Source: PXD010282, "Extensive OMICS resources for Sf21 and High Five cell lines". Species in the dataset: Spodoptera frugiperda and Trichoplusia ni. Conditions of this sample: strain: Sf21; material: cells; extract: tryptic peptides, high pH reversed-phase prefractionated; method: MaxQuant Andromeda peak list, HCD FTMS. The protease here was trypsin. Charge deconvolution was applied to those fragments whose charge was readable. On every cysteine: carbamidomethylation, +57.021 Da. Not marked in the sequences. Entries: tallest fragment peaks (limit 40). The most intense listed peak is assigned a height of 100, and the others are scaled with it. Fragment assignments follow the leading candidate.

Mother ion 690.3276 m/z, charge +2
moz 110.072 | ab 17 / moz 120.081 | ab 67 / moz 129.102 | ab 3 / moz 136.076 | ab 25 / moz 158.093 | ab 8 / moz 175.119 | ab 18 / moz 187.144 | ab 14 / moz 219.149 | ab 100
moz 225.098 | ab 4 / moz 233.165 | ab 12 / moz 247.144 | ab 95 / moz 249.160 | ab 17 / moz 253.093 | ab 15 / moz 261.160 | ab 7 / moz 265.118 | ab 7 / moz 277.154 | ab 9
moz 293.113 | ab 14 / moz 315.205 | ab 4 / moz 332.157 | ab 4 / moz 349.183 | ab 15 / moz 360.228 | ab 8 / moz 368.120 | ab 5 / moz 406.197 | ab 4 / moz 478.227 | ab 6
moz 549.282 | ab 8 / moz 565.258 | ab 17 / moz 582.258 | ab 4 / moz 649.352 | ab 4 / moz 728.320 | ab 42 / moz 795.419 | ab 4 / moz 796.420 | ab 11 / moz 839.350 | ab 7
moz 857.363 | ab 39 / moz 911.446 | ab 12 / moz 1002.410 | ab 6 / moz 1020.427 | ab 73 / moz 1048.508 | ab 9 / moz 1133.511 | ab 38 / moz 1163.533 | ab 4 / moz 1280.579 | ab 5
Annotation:
175.119: y1
349.183: y3
478.227: y4
565.258: y5
728.320: y6
857.363: y7
1020.427: y8
1133.511: y9
1280.579: y10
247.144: b2
360.228: b3
158.093: y1-NH3
332.157: y3-NH3
839.350: y7-H2O
1002.410: y8-H2O
219.149: a2
233.165: internal-FI-CO
249.160: internal-IY-CO
261.160: internal-FI
265.118: internal-YE-CO
277.154: internal-IY
293.113: internal-YE
406.197: internal-IYE
120.081: Imm-F
136.076: Imm-Y
Best match: VFIYEYSESSR, 99%
Modifications: none | Molecular formula: C63H90N14O21 | Share of listed intensity explained: 84% | Bonds covered: 9 of 10 | Precursor neutral mass: 1378.641 Da